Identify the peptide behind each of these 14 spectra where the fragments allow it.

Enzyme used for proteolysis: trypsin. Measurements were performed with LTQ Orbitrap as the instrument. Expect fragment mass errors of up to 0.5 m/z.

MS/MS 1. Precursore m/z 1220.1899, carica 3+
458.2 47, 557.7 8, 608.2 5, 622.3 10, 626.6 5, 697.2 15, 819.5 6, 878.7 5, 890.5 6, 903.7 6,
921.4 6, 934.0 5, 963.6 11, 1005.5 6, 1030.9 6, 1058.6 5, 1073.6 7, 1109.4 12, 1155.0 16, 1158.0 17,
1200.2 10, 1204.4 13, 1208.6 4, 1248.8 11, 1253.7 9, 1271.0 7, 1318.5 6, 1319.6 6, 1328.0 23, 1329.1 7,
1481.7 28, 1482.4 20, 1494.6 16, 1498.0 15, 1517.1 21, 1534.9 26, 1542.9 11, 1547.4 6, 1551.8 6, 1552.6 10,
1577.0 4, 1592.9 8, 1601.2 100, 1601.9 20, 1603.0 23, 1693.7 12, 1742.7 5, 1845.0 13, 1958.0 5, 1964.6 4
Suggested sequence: LGDGLVAAPGS[Phospho]PDM[Oxidation]NNGATDDLYAELDAM[Oxidation]DVPADR
Conf.: 0.80
Close rivals: LGDGLVAAPGSPDM[Oxidation]NNGATDDLY[Phospho]AELDAM[Oxidation]DVPADR (confidence 0.05)
These differ only in where the modification sits.
Labelled peaks, taking the likeliest candidate:
* 1601.2 = b31^2
* 458.2 = y4
* 1481.7 = y13 or y27^2
* 1328.0 = b26^2
* 1517.1 = y28^2
* 1601.9 = y30^2
* 1158.0 = b24-H3PO4^2
* 697.2 = b8
* 1693.7 = b34-H3PO4^2
* 963.6 = y17^2
* 1552.6 = y29^2 or b31-H3PO4^2
* 1271.0 = b25^2
* 1318.5 = y12
* 890.5 = y8
* 1551.8 = b30^2
* 819.5 = y7
* 1005.5 = y9
* 1319.6 = y12 13C
* 608.2 = b7-H2O
* 1742.7 = b34^2

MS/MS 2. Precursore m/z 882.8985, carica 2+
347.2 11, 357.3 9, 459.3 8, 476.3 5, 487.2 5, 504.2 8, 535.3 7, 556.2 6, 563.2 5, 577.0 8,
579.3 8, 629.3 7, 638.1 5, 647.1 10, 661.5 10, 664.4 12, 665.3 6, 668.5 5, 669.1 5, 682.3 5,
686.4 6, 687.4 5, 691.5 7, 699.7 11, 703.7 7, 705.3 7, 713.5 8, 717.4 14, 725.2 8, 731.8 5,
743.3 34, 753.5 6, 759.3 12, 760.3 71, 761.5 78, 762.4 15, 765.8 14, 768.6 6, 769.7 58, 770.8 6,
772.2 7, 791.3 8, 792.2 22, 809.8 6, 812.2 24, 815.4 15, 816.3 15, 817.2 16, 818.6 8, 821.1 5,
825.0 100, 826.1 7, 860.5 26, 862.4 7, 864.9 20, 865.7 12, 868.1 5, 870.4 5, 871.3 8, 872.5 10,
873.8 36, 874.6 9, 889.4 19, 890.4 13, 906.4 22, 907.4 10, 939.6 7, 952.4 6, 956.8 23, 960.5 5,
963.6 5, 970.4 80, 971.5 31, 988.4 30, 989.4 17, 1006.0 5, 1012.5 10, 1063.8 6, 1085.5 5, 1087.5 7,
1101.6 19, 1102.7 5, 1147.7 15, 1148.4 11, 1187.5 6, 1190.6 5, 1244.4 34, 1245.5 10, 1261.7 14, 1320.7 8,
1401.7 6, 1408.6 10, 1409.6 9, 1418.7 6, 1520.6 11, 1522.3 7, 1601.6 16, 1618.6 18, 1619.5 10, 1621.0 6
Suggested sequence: LENFC[Carbamidomethyl]IEPTS[Phospho]FTVK
Conf.: 0.70
Close rivals: LENFC[Carbamidomethyl]IEPT[Phospho]SFTVK (confidence 0.20); LENFC[Carbamidomethyl]IEPTSFT[Phospho]VK (confidence 0.10)
These differ only in where the modification sits.
Labelled peaks, taking the likeliest candidate:
* 761.5 = y7-H3PO4
* 760.3 = b6-NH3
* 873.8 = p-H2O^2
* 988.4 = y8
* 906.4 = b7
* 1101.6 = y9
* 889.4 = b7-NH3
* 1618.6 = b13
* 989.4 = y8 13C
* 1601.6 = b13-NH3
* 762.4 = y6
* 1261.7 = y10
* 664.4 = y6-H3PO4 or b5
* 347.2 = y3
* 907.4 = b7 13C
* 661.5 = y5
* 1619.5 = b13 13C
* 1408.6 = y11
* 647.1 = b5-NH3
* 1409.6 = y11 13C
* 357.3 = b3
* 504.2 = b4
* 1320.7 = b11-H3PO4
* 1087.5 = b9-NH3
* 1418.7 = b11
* 1102.7 = y9 13C
* 487.2 = b4-NH3
* 563.2 = y5-H3PO4

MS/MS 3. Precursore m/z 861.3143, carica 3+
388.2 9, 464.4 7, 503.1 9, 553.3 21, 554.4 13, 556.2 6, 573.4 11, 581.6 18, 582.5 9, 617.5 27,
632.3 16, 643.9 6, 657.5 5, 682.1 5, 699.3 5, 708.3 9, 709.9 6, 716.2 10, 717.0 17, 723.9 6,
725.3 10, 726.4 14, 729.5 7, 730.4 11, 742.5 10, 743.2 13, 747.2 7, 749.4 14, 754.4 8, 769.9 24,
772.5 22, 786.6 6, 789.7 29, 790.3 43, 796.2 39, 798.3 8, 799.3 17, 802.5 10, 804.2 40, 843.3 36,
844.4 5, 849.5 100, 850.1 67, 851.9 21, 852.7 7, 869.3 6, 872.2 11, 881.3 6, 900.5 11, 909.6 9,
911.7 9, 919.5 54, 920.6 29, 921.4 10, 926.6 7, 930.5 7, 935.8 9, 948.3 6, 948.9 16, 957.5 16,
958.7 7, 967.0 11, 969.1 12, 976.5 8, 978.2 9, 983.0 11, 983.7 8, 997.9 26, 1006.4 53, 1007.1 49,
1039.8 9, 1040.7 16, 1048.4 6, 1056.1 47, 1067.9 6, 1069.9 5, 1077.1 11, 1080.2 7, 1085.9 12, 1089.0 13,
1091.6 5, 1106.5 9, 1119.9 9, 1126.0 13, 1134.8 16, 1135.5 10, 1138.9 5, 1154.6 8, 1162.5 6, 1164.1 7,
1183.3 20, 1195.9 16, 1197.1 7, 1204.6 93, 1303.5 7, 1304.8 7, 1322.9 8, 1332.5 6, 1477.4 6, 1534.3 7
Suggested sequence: GAANGTVGNTS[Phospho]DGS[Phospho]AGGEDGDEDNVR
Conf.: 0.65
Close rivals: GAANGTVGNT[Phospho]SDGS[Phospho]AGGEDGDEDNVR (confidence 0.20); GAANGTVGNT[Phospho]S[Phospho]DGSAGGEDGDEDNVR (confidence 0.15)
These differ only in where the modification sits.
Labelled peaks, taking the likeliest candidate:
* 1204.6 = b25^2
* 919.5 = y8
* 1006.4 = y19^2
* 1056.1 = y20^2
* 804.2 = y7
* 843.3 = b10
* 920.6 = y8 13C
* 617.5 = y12^2
* 553.3 = b7-H2O or y10^2
* 957.5 = y19-H3PO4^2
* 632.3 = y5
* 1040.7 = b22^2
* 1134.8 = y22^2
* 1089.0 = b23-H2O^2
* 1126.0 = y22-H2O^2
* 1085.9 = y22-H3PO4^2
* 730.4 = b16-H2O^2 or y6-NH3
* 967.0 = b21-H2O^2
* 742.5 = b9
* 725.3 = b9-NH3
* 388.2 = y3
* 503.1 = y4
* 978.2 = y18^2
* 1106.5 = y21^2
* 747.2 = y6
* 1534.3 = b17
* 1477.4 = b16
* 1162.5 = y11
* 1048.4 = y9
* 869.3 = b20-H3PO4^2
* 844.4 = b10 13C

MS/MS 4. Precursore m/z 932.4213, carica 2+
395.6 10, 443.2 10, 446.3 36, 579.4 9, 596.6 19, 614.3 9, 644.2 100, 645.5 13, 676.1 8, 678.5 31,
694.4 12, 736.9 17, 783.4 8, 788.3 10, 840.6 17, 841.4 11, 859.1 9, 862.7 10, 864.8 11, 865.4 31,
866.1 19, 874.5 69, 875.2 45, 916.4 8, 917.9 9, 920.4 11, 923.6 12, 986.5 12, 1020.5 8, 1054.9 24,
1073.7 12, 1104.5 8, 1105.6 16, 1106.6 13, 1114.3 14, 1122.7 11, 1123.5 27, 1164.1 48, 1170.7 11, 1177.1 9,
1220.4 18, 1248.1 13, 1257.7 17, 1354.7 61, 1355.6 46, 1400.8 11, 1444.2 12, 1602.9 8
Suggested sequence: ISQT[Phospho]PSPSNIDPTPSDK
Conf.: 0.70
Close rivals: IS[Phospho]QTPSPSNIDPTPSDK (confidence 0.25)
These differ only in where the modification sits.
Labelled peaks, taking the likeliest candidate:
* 644.2 = y6
* 1354.7 = y13
* 1355.6 = y13 13C
* 446.3 = y4
* 1220.4 = b11
* 1257.7 = y12
* 1105.6 = b10
* 1106.6 = b10 13C
* 694.4 = b6
* 923.6 = p-H2O^2
* 986.5 = y9
* 1073.7 = y10
* 1122.7 = b11-H3PO4
* 1400.8 = b13-H2O
* 1170.7 = y11
* 579.4 = a5
* 676.1 = b6-H2O
* 1602.9 = b15
* 783.4 = y15-H3PO4^2

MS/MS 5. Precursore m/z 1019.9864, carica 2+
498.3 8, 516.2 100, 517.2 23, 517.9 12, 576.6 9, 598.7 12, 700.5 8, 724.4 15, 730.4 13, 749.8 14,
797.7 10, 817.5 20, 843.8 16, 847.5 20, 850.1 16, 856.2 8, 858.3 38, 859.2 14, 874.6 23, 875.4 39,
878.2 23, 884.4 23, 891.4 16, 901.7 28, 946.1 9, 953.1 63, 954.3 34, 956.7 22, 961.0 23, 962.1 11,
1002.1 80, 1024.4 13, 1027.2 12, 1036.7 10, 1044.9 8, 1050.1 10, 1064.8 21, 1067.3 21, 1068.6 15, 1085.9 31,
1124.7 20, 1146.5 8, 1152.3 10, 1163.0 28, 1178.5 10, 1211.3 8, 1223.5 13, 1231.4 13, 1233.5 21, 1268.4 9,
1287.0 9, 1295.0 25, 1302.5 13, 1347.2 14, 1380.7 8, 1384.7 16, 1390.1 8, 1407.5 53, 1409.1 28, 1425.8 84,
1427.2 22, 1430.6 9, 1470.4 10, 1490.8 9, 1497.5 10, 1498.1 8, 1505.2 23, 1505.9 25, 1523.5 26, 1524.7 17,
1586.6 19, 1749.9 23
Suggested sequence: LNQGELSTELGS[Phospho]TIPQSGK
Conf.: 0.35
Close rivals: LNQGELS[Phospho]TELGSTIPQSGK (confidence 0.25); LNQGELST[Phospho]ELGSTIPQSGK (confidence 0.25)
These differ only in where the modification sits.
Labelled peaks, taking the likeliest candidate:
* 516.2 = y5
* 1425.8 = b14-H3PO4
* 1523.5 = b14
* 517.2 = y5 13C
* 1067.3 = y10 or b10-H2O
* 1384.7 = y13
* 724.4 = b7-H2O
* 730.4 = y7
* 598.7 = y11^2
* 1178.5 = y11-H2O
* 1497.5 = y14
* 856.2 = y9-H3PO4
* 498.3 = y5-H2O
* 700.5 = y14-H3PO4^2

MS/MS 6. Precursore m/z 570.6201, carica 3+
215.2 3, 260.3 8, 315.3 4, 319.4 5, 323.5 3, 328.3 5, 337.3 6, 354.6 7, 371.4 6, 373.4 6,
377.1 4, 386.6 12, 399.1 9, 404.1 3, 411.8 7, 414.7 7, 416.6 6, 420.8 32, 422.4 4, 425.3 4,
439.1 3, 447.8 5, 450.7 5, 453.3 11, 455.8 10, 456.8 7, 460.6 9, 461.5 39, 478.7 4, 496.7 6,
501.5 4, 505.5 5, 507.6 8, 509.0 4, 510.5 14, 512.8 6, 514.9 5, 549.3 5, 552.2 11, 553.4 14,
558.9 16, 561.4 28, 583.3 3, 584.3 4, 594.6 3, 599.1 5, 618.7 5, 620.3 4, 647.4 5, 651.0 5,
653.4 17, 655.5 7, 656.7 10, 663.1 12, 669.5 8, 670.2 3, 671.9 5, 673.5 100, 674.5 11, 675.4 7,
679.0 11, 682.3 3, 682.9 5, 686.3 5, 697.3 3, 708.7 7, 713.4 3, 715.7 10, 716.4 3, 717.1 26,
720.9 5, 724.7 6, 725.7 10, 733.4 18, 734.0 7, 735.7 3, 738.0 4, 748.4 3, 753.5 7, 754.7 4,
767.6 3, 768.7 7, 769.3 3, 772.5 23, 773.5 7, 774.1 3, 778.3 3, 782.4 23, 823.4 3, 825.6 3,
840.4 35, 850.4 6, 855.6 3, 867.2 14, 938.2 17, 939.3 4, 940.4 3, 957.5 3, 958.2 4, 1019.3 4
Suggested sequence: S[Phospho]LSANEANAVQATLLK
Conf.: 0.75
Close rivals: SLS[Phospho]ANEANAVQATLLK (confidence 0.20)
These differ only in where the modification sits.
Labelled peaks, taking the likeliest candidate:
* 673.5 = y6
* 840.4 = b9-H3PO4
* 420.8 = b9-H3PO4^2
* 717.1 = b14-H2O^2
* 772.5 = y7
* 782.4 = b15^2
* 733.4 = b15-H3PO4^2
* 938.2 = b9
* 867.2 = b8
* 510.5 = b10-H2O^2
* 553.4 = b5
* 663.1 = y13-H2O^2
* 674.5 = y6 13C
* 715.7 = y14^2
* 725.7 = b14^2
* 460.6 = b9-H2O^2
* 669.5 = b13^2
* 260.3 = y2
* 773.5 = y7 13C
* 373.4 = y3
* 584.3 = b6-H3PO4
* 939.3 = b9 13C
* 769.3 = b8-H3PO4
* 957.5 = y9
* 682.3 = b6

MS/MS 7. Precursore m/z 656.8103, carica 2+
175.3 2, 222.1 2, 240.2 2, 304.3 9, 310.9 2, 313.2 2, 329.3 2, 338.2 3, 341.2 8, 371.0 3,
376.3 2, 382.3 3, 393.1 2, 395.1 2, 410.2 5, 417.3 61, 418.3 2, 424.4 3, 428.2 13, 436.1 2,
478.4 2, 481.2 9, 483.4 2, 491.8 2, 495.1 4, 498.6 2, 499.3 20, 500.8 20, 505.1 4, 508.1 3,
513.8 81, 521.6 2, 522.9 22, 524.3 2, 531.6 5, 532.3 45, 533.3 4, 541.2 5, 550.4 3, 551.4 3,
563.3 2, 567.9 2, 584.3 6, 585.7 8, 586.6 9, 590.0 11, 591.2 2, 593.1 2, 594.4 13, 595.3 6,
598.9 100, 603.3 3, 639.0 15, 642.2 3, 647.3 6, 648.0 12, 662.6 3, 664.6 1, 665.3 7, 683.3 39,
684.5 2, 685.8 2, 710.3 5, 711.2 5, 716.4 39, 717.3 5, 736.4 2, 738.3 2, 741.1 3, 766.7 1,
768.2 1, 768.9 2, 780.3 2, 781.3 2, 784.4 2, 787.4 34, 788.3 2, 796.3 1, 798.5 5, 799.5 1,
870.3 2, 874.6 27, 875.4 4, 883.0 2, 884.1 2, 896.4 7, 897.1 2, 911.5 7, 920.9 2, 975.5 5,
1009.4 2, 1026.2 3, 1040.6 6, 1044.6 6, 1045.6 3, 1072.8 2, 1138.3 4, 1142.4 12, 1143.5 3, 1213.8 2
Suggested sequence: VAS[Phospho]TSALADLER
Conf.: 0.98
Labelled peaks:
* 417.3 = y3
* 532.3 = y4
* 683.3 = b8-H3PO4
* 716.4 = y6
* 787.4 = y7
* 874.6 = y8
* 522.9 = y10-H3PO4^2
* 499.3 = b6-H3PO4
* 428.2 = b5-H3PO4
* 1142.4 = y10
* 648.0 = p-H2O^2
* 304.3 = y2
* 341.2 = b4-H3PO4
* 896.4 = b9
* 911.5 = b10-H3PO4
* 1040.6 = b11-H3PO4
* 1044.6 = y10-H3PO4
* 975.5 = y9
* 717.3 = y6 13C
* 798.5 = b9-H3PO4
* 710.3 = b7
* 533.3 = y4 13C
* 875.4 = y8 13C
* 603.3 = y5
* 338.2 = b3
* 1143.5 = y10 13C
* 508.1 = b5-H2O
* 1045.6 = y10-H3PO4 13C
* 418.3 = y3 13C
* 781.3 = b8
* 788.3 = y7 13C
* 240.2 = b3-H3PO4
* 684.5 = b8-H3PO4 13C
* 799.5 = b9-H3PO4 13C

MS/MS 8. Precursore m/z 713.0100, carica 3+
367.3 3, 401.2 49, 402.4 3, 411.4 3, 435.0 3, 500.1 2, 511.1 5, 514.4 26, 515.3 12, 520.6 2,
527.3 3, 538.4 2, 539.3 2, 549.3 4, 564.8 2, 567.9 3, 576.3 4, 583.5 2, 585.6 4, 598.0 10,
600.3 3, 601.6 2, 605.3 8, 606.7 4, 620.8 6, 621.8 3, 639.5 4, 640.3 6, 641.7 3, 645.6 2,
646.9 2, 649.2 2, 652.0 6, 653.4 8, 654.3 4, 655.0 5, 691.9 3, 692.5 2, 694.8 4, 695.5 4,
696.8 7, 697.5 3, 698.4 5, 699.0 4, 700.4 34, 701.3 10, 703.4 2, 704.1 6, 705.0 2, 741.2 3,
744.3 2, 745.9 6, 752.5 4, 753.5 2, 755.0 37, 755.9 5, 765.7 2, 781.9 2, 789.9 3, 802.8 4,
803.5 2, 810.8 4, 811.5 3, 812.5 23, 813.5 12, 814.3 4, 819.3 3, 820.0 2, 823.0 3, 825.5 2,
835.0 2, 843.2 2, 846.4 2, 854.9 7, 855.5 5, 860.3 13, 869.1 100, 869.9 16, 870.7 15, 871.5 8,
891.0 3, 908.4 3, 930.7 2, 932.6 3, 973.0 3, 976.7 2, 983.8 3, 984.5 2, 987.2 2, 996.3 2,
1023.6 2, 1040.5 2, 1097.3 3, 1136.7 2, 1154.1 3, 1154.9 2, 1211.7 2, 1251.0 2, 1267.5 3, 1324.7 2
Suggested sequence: SS[Phospho]SEERDLLGLGLADLPER
Conf.: 0.45
Close rivals: SSS[Phospho]EERDLLGLGLADLPER (confidence 0.40); S[Phospho]SSEERDLLGLGLADLPER (confidence 0.15)
These differ only in where the modification sits.
Labelled peaks, taking the likeliest candidate:
* 869.1 = b16^2
* 401.2 = y3
* 755.0 = b14^2
* 700.4 = y6
* 514.4 = y4
* 812.5 = b15^2
* 860.3 = b16-H2O^2 or b16-NH3^2
* 813.5 = y7
* 701.3 = y6 13C
* 549.3 = b9^2
* 600.3 = b5
* 402.4 = y3 13C
* 984.5 = b8
* 1324.7 = b12

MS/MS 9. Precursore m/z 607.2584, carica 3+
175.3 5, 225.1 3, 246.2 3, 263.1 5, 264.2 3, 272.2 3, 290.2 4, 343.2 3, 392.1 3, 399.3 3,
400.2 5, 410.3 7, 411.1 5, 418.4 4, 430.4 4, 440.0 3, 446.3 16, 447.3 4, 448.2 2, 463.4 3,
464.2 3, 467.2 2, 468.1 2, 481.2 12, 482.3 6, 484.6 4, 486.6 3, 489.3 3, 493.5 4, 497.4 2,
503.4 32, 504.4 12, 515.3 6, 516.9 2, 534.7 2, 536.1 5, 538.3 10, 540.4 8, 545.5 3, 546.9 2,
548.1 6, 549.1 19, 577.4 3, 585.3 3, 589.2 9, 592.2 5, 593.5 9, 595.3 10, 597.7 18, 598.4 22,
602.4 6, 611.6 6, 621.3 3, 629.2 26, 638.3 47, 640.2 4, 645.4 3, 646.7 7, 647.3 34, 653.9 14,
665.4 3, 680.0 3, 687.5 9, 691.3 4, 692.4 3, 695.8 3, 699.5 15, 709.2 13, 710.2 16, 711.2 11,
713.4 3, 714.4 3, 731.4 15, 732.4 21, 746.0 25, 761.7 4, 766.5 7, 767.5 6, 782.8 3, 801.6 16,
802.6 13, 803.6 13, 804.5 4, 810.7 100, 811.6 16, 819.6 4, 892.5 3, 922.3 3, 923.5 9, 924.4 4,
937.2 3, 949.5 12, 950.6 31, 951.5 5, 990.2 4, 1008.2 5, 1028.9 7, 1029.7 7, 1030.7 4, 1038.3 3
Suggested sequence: TSS[Phospho]S[Phospho]GGTAGAALTAPSAPR
Conf.: 0.30
Close rivals: TS[Phospho]S[Phospho]SGGTAGAALTAPSAPR (confidence 0.15); TS[Phospho]SS[Phospho]GGTAGAALTAPSAPR (confidence 0.15); T[Phospho]SS[Phospho]SGGTAGAALTAPSAPR (confidence 0.05)
These differ only in where the modification sits.
Labelled peaks, taking the likeliest candidate:
* 638.3 = b14-H2O^2
* 647.3 = b14^2
* 598.4 = y6 or b14-H3PO4^2
* 710.2 = a7
* 699.5 = y7
* 1008.2 = b11
* 640.2 = b7-H3PO4
* 430.4 = y4
* 343.2 = y3
* 937.2 = b10
* 272.2 = y2

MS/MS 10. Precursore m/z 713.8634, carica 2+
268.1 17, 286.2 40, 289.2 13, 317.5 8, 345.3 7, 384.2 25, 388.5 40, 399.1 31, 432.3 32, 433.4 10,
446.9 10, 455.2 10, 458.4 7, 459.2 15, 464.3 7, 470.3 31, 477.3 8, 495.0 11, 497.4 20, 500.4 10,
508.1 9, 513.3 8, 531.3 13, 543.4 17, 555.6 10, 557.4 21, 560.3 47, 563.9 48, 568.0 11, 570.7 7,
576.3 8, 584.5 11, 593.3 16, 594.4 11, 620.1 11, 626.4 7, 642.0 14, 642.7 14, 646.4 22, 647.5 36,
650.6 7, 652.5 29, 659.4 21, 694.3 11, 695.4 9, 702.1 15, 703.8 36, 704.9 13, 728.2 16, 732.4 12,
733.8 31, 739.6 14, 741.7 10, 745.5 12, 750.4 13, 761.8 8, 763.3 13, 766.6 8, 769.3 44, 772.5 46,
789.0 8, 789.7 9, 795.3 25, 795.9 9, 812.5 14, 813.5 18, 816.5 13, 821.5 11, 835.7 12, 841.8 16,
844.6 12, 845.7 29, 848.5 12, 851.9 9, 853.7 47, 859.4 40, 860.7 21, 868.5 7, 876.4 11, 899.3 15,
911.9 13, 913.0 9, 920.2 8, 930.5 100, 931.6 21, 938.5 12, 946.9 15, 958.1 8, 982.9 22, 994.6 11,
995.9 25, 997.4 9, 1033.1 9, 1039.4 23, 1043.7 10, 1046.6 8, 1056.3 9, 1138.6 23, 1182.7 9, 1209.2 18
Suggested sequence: S[Phospho]DTIASLVTAVAAK
Conf.: 0.50
Close rivals: SDT[Phospho]IASLVTAVAAK (confidence 0.45)
These differ only in where the modification sits.
Labelled peaks, taking the likeliest candidate:
* 930.5 = y10
* 560.3 = y6
* 772.5 = y8
* 769.3 = b8-H3PO4
* 388.5 = y4
* 859.4 = y9
* 286.2 = b3-H3PO4
* 399.1 = b4-H3PO4
* 470.3 = b5-H3PO4
* 384.2 = b3
* 1138.6 = b11
* 1039.4 = b10
* 659.4 = y7
* 931.6 = y10 13C
* 459.2 = y5
* 289.2 = y3
* 568.0 = b5
* 1043.7 = y11
* 1182.7 = b13-H3PO4
* 513.3 = y11-H2O^2

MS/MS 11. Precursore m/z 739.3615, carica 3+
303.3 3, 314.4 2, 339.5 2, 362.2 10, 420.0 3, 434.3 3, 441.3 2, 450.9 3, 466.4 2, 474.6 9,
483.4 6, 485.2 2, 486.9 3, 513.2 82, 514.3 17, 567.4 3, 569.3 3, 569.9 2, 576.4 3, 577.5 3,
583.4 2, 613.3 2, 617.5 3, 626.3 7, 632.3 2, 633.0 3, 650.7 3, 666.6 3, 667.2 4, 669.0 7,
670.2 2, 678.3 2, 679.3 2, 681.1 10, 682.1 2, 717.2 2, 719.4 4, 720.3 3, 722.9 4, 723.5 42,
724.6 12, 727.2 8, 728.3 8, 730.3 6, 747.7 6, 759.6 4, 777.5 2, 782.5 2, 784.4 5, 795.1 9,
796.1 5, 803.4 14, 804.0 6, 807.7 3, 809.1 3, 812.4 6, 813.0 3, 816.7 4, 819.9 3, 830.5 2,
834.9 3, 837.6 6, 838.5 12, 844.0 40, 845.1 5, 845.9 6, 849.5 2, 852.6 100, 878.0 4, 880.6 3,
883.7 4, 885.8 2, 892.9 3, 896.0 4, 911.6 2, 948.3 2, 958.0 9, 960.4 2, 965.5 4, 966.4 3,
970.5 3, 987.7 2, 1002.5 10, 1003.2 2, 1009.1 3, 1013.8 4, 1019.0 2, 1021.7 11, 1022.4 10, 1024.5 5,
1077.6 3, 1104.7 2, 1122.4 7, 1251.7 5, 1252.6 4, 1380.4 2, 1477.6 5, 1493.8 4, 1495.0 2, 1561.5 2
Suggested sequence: NVDRS[Phospho]LDELEQNPLPLQR
Conf.: 0.99
Labelled peaks:
* 852.6 = b14^2
* 513.2 = y4
* 723.5 = y6
* 514.3 = y4 13C
* 803.4 = b14-H3PO4^2
* 724.6 = y6 13C
* 1021.7 = b17^2
* 681.1 = b11-H2O^2
* 362.2 = y6^2
* 1122.4 = b9
* 1024.5 = b9-H3PO4
* 667.2 = b6-H3PO4
* 965.5 = y8
* 577.5 = b10-H3PO4^2
* 966.4 = y8 13C
* 485.2 = b4

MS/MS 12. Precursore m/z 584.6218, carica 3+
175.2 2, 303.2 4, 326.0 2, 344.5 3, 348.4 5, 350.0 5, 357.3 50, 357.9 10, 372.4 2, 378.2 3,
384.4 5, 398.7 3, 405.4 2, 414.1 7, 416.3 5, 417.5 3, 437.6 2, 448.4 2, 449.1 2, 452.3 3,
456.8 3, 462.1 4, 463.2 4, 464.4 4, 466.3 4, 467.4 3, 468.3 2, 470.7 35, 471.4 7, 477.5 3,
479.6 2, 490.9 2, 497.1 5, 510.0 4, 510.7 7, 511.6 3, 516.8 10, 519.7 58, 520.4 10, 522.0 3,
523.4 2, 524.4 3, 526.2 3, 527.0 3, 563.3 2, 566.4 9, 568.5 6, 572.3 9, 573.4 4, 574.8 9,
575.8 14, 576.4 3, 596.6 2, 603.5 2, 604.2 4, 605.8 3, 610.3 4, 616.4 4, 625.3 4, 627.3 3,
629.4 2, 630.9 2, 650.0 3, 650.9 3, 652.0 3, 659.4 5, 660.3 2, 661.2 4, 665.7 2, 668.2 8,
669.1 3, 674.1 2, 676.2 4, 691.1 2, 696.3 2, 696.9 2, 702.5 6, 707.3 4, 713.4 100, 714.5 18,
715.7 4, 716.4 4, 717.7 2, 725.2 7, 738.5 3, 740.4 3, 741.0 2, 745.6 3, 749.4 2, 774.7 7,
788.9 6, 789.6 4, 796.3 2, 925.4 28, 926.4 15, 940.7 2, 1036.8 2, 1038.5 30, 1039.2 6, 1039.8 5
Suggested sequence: GRAMVGAAAS[Phospho]SPALPTSK
Conf.: 0.50
Close rivals: GRAMVGAAASS[Phospho]PALPTSK (confidence 0.40)
These differ only in where the modification sits.
Labelled peaks, taking the likeliest candidate:
* 713.4 = y7
* 519.7 = y10^2
* 357.3 = y7^2
* 470.7 = y10-H3PO4^2
* 1038.5 = y10
* 714.5 = y7 13C
* 357.9 = b8^2
* 572.3 = b6
* 573.4 = b6 13C
* 616.4 = y6
* 625.3 = b7-H2O
* 940.7 = y10-H3PO4

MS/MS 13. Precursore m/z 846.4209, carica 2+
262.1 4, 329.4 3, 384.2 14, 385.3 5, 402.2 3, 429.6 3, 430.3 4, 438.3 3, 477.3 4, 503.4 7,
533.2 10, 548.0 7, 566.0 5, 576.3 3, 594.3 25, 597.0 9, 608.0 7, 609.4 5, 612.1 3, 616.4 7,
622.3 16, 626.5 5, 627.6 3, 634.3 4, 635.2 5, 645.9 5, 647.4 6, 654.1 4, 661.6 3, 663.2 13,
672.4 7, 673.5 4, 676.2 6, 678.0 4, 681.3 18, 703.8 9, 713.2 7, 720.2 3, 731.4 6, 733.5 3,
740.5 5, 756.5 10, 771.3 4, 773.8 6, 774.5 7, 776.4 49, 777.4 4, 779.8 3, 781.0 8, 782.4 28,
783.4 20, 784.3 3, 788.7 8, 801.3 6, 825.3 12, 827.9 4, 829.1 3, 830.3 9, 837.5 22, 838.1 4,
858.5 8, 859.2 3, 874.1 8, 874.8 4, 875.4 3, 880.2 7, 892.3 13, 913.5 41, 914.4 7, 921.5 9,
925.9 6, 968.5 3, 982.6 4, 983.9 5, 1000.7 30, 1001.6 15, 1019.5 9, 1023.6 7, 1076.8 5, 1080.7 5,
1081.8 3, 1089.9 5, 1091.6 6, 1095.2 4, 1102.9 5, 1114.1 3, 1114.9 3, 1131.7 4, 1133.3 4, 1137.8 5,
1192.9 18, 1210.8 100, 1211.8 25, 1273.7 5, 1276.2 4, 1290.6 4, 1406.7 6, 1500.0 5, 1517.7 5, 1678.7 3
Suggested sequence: AGDS[Phospho]APLSLPSLTGGLR
Conf.: 0.98
Labelled peaks:
* 1210.8 = y12
* 913.5 = y9
* 1000.7 = y10
* 782.4 = y15^2 or y8-H2O
* 594.3 = b7-H3PO4
* 1211.8 = y12 13C
* 837.5 = p-H2O^2
* 1192.9 = y12-H2O or b13-H3PO4
* 681.3 = b8-H3PO4
* 1001.6 = y10 13C
* 384.2 = b5-H3PO4
* 892.3 = b9
* 503.4 = y5
* 616.4 = y6
* 914.4 = y9 13C
* 1091.6 = b12-H3PO4
* 1517.7 = b16
* 1290.6 = b13
* 982.6 = y10-H2O
* 402.2 = y4

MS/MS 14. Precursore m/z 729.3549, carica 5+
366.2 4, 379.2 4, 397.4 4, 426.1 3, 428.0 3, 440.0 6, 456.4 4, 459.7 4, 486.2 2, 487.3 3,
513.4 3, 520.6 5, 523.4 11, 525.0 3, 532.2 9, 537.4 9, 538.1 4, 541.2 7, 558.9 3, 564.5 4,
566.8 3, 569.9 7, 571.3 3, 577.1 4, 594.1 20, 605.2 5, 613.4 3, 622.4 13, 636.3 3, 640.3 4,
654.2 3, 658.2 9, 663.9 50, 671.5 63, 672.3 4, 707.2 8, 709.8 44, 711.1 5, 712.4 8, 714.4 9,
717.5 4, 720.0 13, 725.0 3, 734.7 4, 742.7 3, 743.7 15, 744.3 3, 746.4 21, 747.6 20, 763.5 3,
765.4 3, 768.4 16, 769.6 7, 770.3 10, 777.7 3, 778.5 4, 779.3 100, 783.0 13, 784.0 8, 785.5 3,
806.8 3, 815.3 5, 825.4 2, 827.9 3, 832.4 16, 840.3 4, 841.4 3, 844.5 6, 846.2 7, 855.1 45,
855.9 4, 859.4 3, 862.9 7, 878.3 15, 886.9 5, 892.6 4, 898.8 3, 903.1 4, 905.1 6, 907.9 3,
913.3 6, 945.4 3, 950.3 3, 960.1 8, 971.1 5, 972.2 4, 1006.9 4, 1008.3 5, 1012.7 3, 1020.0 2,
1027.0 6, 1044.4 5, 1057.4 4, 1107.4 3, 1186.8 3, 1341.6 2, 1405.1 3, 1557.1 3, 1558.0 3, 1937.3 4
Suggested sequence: IATFVSNVPQEADLAPAPLPGAAAPGAS[Phospho]AGNLAGM[Oxidation]GDK
Conf.: 0.99
Labelled peaks:
* 779.3 = b15^2
* 671.5 = y14^2
* 855.1 = y19^2
* 709.8 = p-H3PO4^5
* 594.1 = y6
* 832.4 = b8
* 878.3 = y9
* 743.7 = b14^2
* 622.4 = y14-H3PO4^2
* 523.4 = y5
* 532.2 = b5
* 658.2 = y15-H3PO4^2
* 707.2 = y7
* 960.1 = y21^2
* 815.3 = b8-NH3
* 1057.4 = b10
* 1341.6 = y14